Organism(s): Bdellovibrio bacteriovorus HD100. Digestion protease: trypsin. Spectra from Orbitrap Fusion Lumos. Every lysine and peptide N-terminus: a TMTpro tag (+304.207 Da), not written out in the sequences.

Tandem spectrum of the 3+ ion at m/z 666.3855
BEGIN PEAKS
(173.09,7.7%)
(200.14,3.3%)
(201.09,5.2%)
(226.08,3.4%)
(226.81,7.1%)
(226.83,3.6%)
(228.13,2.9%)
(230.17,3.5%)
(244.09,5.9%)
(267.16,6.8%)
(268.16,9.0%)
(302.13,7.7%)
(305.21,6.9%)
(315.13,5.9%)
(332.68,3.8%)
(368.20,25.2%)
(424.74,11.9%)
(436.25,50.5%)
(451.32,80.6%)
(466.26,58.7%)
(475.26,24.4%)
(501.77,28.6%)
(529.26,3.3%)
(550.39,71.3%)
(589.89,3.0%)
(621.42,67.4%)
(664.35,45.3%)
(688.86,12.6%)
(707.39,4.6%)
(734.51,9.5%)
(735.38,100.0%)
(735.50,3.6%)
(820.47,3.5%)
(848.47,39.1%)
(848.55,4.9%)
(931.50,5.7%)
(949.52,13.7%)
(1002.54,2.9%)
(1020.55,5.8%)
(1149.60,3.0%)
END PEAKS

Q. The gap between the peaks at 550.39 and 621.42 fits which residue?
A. The spacing of 71.03 matches alanine (A), whose residue mass is 71.04.

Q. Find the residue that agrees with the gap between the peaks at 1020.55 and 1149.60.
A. The gap equals 129.05 and corresponds to glutamate (E), which has a residue mass of 129.04.

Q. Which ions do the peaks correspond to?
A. 451.32: y1; 550.39: y2; 621.42: y3; 734.51: y4; 848.55: y5; 436.25: b1; 664.35: b3; 735.38: b4; 848.47: b5; 949.52: b6; 1020.55: b7; 1149.60: b8; 931.50: b6-H2O; 1002.54: b7-H2O; 707.39: a4; 820.47: a5; 173.09: internal TA; 200.14: internal NL-CO; 201.09: internal AE; 226.08: internal EN-H2O; 228.13: internal NL; 244.09: internal EN; 302.13: internal TAE; 315.13: internal AEN; 305.21: whole tag

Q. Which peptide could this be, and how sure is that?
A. MPMAITAENLAVK
Est. probability: 99%
Also possible: none